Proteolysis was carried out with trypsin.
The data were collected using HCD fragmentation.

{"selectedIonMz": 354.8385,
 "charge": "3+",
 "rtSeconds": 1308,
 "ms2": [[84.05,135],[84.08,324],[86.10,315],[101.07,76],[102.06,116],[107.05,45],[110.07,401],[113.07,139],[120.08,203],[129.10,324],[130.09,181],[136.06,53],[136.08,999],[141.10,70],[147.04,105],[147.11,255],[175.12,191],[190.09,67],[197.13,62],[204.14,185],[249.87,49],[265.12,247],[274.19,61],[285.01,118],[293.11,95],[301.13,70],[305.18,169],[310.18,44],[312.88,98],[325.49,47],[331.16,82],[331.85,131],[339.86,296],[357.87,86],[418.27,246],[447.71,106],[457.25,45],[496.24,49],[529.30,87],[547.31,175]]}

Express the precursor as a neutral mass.
Subtract 1.00728 from the m/z and multiply the result by 3: 1061.494 Da.

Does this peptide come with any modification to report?
No, nothing to report.

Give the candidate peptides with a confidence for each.
APGDHQFYK
Reliability: 99%

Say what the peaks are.
84.05 [Q-NH3 immonium], 84.08 [K-NH3 immonium], 101.07 [Q immonium], 110.07 [H immonium], 120.08 [F immonium], 129.10 [y1-H2O], 130.09 [y1-NH3], 136.08 [Y immonium], 141.10 [a2], 147.11 [y1], 310.18 [y2], 331.16 [y8^3+], 447.71 [y7^2+], 457.25 [y3], 496.24 [y8^2+]